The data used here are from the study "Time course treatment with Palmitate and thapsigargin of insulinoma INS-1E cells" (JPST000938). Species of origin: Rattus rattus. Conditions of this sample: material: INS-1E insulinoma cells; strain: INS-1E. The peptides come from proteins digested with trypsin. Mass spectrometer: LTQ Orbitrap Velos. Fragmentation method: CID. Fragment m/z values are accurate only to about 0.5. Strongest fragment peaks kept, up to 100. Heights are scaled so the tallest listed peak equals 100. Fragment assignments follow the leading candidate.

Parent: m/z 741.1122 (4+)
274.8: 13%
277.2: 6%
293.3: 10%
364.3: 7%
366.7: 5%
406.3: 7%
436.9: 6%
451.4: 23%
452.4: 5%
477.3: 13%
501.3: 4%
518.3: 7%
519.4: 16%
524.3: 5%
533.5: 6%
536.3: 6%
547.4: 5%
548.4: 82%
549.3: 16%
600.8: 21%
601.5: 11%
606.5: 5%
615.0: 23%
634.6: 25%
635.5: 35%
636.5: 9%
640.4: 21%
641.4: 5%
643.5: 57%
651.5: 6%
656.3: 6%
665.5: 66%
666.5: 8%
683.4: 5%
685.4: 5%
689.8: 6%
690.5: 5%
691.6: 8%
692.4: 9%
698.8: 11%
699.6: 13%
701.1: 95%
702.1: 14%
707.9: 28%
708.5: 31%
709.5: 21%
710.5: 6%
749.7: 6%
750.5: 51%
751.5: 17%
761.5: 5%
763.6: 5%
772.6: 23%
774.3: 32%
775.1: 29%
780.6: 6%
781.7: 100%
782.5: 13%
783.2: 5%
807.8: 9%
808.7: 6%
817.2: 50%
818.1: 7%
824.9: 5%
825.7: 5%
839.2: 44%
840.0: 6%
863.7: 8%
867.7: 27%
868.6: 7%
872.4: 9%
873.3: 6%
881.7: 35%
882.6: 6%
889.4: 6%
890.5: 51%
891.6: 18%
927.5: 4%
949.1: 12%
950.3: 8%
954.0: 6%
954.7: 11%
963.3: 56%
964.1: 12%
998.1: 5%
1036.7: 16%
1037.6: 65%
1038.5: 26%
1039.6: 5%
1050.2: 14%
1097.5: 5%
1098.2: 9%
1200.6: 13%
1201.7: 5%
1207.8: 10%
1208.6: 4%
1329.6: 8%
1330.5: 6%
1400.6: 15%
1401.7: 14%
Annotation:
274.8 → y2++
406.3 → b1
451.4 → y1
452.4 → y1 isotope
477.3 → b2
519.4 → b6++
533.5 → y7++
548.4 → y2
549.3 → y2 isotope
615.0 → y8++
635.5 → y3
636.5 → y3 isotope
640.4 → b3
641.4 → b3 isotope
643.5 → y9++
665.5 → b8++
701.1 → b9++
707.9 → y10++
750.5 → y4
751.5 → y4 isotope
772.6 → y11-H2O++
774.3 → b10++
781.7 → y11++
817.2 → y12++
839.2 → b11++
863.7 → y5
867.7 → b12++
872.4 → b5-H2O or y13-H2O++
881.7 → y13++
890.5 → b5
891.6 → b5 isotope
949.1 → b13++
963.3 → y14++
1036.7 → y15++
1037.6 → b6
1038.5 → b6 isotope
1050.2 → b15++
1200.6 → b7
1201.7 → b7 isotope
1207.8 → b18++
1329.6 → b8
1330.5 → b8 isotope
1400.6 → b9
1401.7 → b9 isotope
Call: (itraq8)-TAYSYFYEAFEGYDSIDSPK(itraq8) (99%)
PTMs: an iTRAQ 8-plex tag on the N-terminus and an iTRAQ 8-plex tag on K20
Elemental formula: C124[13C]14H193N27[15N]2O43
Calculated mass: 2960.4217 Da
Mass error: -0.7 ppm
Intensity explained: 72%
Backbone bonds with an ion: 17 of 19
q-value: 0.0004
Neutral mass: 2960.420 Da